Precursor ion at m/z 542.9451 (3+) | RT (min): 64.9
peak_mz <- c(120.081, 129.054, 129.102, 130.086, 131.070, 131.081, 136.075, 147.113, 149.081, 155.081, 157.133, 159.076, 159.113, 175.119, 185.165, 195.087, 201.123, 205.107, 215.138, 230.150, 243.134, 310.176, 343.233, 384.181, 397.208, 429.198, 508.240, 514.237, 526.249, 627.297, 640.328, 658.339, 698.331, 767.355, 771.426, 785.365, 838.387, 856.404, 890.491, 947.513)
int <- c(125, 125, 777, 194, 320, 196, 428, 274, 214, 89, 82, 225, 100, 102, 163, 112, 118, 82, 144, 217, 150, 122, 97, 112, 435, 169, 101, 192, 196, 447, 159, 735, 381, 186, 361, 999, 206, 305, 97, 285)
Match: TKLEADLASATESYK, 99%
Molecular formula: C70H115N17O27 | Theoretical neutral mass: 1625.8148 Da | Bond coverage: 11 of 14 | From protein: C2 domain-containing protein (AXG93_879s1070, A0A176WS12) | Residues: 598-612 | Precursor neutral mass: 1625.813 Da | Order taken from the database: T1-K2, E4-D6
Peak labels:
- 129.102: y1-H2O
- 130.086: y1-NH3
- 131.081: internal AS-CO
- 136.075: immonium Y
- 147.113: y1
- 159.076: internal AS
- 215.138: internal LE-CO
- 230.150: b2
- 243.134: internal LE
- 310.176: y2
- 343.233: b3
- 384.181: y7-H2O++
- 397.208: y3
- 429.198: internal LEAD
- 508.240: y4-H2O
- 526.249: y4
- 627.297: y5
- 640.328: b6-H2O
- 658.339: b6
- 698.331: y6
- 767.355: y7-H2O
- 771.426: b7
- 785.365: y7
- 838.387: y8-H2O
- 856.404: y8

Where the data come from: organism=Marchantia polymorpha. Protease: trypsin. Fragmentation was carried out by HCD, with Orbitrap Exploris 480 as the instrument.